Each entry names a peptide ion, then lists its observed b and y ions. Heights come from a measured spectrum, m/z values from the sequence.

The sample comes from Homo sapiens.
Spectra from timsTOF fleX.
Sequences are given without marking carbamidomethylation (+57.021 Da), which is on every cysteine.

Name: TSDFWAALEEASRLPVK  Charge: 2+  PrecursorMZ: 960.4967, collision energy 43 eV
x=637.262 | intensity=296 | ion=b5
x=699.451 | intensity=999 | ion=y6
x=708.299 | intensity=112 | ion=b6
x=899.531 | intensity=489 | ion=y8
x=1028.573 | intensity=387 | ion=y9
x=1141.658 | intensity=377 | ion=y10
x=1212.695 | intensity=255 | ion=y11

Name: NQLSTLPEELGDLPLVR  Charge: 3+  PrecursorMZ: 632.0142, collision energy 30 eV
x=356.193 | intensity=356 | ion=b3
x=443.225 | intensity=173 | ion=b4
x=484.324 | intensity=383 | ion=y4
x=544.273 | intensity=491 | ion=b5
x=597.408 | intensity=194 | ion=y5
x=619.343 | intensity=238 | ion=y11++
x=657.357 | intensity=513 | ion=b6
x=675.885 | intensity=308 | ion=y12++
x=712.435 | intensity=243 | ion=y6
x=754.409 | intensity=124 | ion=b7
x=769.457 | intensity=999 | ion=y7
x=826.467 | intensity=340 | ion=y15++
x=882.541 | intensity=146 | ion=y8
x=883.452 | intensity=551 | ion=b8
x=1011.583 | intensity=330 | ion=y9
x=1012.495 | intensity=232 | ion=b9
x=1140.626 | intensity=313 | ion=y10
x=1237.679 | intensity=130 | ion=y11

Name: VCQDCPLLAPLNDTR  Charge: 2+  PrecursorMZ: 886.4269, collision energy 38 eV
x=276.167 | intensity=173 | ion=y2
x=388.165 | intensity=140 | ion=b3
x=391.194 | intensity=209 | ion=y3
x=503.192 | intensity=380 | ion=b4
x=505.237 | intensity=388 | ion=y4
x=663.223 | intensity=234 | ion=b5
x=715.373 | intensity=999 | ion=y6
x=760.275 | intensity=179 | ion=b6
x=786.410 | intensity=684 | ion=y7
x=873.359 | intensity=106 | ion=b7
x=899.495 | intensity=98 | ion=y8
x=986.443 | intensity=159 | ion=b8
x=1057.480 | intensity=413 | ion=b9
x=1109.631 | intensity=173 | ion=y10
x=1269.662 | intensity=59 | ion=y11
x=1384.689 | intensity=190 | ion=y12

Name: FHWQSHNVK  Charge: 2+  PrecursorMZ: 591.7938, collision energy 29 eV
x=285.135 | intensity=923 | ion=b2
x=471.214 | intensity=999 | ion=b3
x=497.283 | intensity=521 | ion=y4
x=584.315 | intensity=673 | ion=y5
x=599.273 | intensity=695 | ion=b4
x=686.305 | intensity=586 | ion=b5
x=712.374 | intensity=185 | ion=y6
x=898.453 | intensity=706 | ion=y7
x=937.406 | intensity=250 | ion=b7

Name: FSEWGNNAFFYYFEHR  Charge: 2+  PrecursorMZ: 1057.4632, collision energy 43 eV
x=312.178 | intensity=581 | ion=y2
x=441.220 | intensity=681 | ion=y3
x=588.289 | intensity=590 | ion=y4
x=721.294 | intensity=245 | ion=b6
x=751.352 | intensity=944 | ion=y5
x=835.337 | intensity=999 | ion=b7
x=906.374 | intensity=409 | ion=b8
x=914.416 | intensity=227 | ion=y6
x=1053.443 | intensity=500 | ion=b9
x=1061.484 | intensity=281 | ion=y7
x=1200.511 | intensity=545 | ion=b10
x=1208.552 | intensity=672 | ion=y8
x=1279.589 | intensity=790 | ion=y9
x=1507.675 | intensity=91 | ion=y11
x=1564.697 | intensity=291 | ion=y12

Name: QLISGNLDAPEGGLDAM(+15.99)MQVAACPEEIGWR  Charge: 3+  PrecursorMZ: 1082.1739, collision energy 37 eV
x=361.198 | intensity=466 | ion=y2
x=418.220 | intensity=751 | ion=y3
x=499.287 | intensity=466 | ion=b5
x=523.740 | intensity=303 | ion=y8++
x=531.304 | intensity=648 | ion=y4
x=594.777 | intensity=823 | ion=y10++
x=613.330 | intensity=309 | ion=b6
x=660.346 | intensity=388 | ion=y5
x=708.340 | intensity=484 | ion=y12++
x=726.414 | intensity=182 | ion=b7
x=789.389 | intensity=315 | ion=y6
x=841.441 | intensity=999 | ion=b8
x=886.442 | intensity=351 | ion=y7
x=912.479 | intensity=309 | ion=b9
x=1009.531 | intensity=260 | ion=b10
x=1046.472 | intensity=182 | ion=y8
x=1053.974 | intensity=557 | ion=y19++
x=1117.510 | intensity=266 | ion=y9
x=1118.495 | intensity=381 | ion=y20++
x=1167.022 | intensity=339 | ion=y21++
x=1188.547 | intensity=357 | ion=y10
x=1195.595 | intensity=478 | ion=b12
x=1202.540 | intensity=702 | ion=y22++
x=1415.674 | intensity=381 | ion=y12

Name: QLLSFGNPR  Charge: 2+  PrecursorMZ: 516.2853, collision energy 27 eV
x=242.150 | intensity=441 | ion=b2
x=272.172 | intensity=455 | ion=y2
x=355.234 | intensity=503 | ion=b3
x=386.215 | intensity=868 | ion=y3
x=442.266 | intensity=544 | ion=b4
x=443.236 | intensity=551 | ion=y4
x=590.305 | intensity=496 | ion=y5
x=677.337 | intensity=999 | ion=y6
x=790.421 | intensity=462 | ion=y7
x=903.505 | intensity=76 | ion=y8

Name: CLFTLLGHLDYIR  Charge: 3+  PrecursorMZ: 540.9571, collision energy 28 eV
x=274.122 | intensity=278 | ion=b2
x=408.722 | intensity=319 | ion=y6++
x=421.190 | intensity=156 | ion=b3
x=437.233 | intensity=309 | ion=y7++
x=451.266 | intensity=267 | ion=y3
x=493.775 | intensity=132 | ion=y8++
x=550.317 | intensity=254 | ion=y9++
x=566.293 | intensity=197 | ion=y4
x=600.840 | intensity=441 | ion=y10++
x=635.322 | intensity=182 | ion=b5
x=667.334 | intensity=184 | ion=b11++
x=674.375 | intensity=604 | ion=y11++
x=679.377 | intensity=226 | ion=y5
x=730.917 | intensity=187 | ion=y12++
x=816.436 | intensity=130 | ion=y6
x=873.458 | intensity=999 | ion=y7
x=986.542 | intensity=246 | ion=y8
x=1099.626 | intensity=135 | ion=y9
x=1200.674 | intensity=65 | ion=y10

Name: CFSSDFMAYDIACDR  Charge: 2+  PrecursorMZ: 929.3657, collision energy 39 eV
x=308.106 | intensity=611 | ion=b2
x=395.138 | intensity=906 | ion=b3
x=450.177 | intensity=870 | ion=y3
x=482.170 | intensity=314 | ion=b4
x=521.214 | intensity=777 | ion=y4
x=597.197 | intensity=462 | ion=b5
x=634.298 | intensity=564 | ion=y5
x=744.266 | intensity=620 | ion=b6
x=749.325 | intensity=999 | ion=y6
x=875.306 | intensity=537 | ion=b7
x=912.388 | intensity=777 | ion=y7
x=946.343 | intensity=546 | ion=b8
x=983.425 | intensity=647 | ion=y8
x=1109.407 | intensity=574 | ion=b9
x=1114.466 | intensity=777 | ion=y9
x=1224.434 | intensity=712 | ion=b10
x=1261.534 | intensity=666 | ion=y10
x=1337.518 | intensity=564 | ion=b11
x=1376.561 | intensity=204 | ion=y11
x=1408.555 | intensity=398 | ion=b12
x=1463.593 | intensity=102 | ion=y12
x=1550.625 | intensity=194 | ion=y13

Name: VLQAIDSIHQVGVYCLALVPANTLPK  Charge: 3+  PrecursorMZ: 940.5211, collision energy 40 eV
x=341.218 | intensity=220 | ion=b3
x=412.255 | intensity=347 | ion=b4
x=512.313 | intensity=340 | ion=y10++
x=525.340 | intensity=185 | ion=b5
x=553.304 | intensity=131 | ion=b10++
x=640.366 | intensity=347 | ion=b6
x=643.377 | intensity=270 | ion=y6
x=727.398 | intensity=166 | ion=b7
x=730.403 | intensity=397 | ion=y13++
x=740.430 | intensity=999 | ion=y7
x=762.414 | intensity=243 | ion=b14++
x=839.499 | intensity=247 | ion=y8
x=840.483 | intensity=220 | ion=b8
x=842.430 | intensity=243 | ion=b15++
x=898.972 | intensity=293 | ion=b16++
x=934.490 | intensity=760 | ion=b17++
x=952.583 | intensity=231 | ion=y9
x=977.541 | intensity=174 | ion=b9
x=991.032 | intensity=347 | ion=b18++
x=1023.620 | intensity=154 | ion=y10
x=1040.567 | intensity=177 | ion=b19++
x=1090.599 | intensity=224 | ion=y20++
x=1136.704 | intensity=174 | ion=y11
x=1204.668 | intensity=135 | ion=b11
x=1240.172 | intensity=181 | ion=y23++
x=1261.690 | intensity=123 | ion=b12
x=1304.202 | intensity=312 | ion=y24++
x=1360.744 | intensity=96 | ion=y25++
x=1360.758 | intensity=108 | ion=b13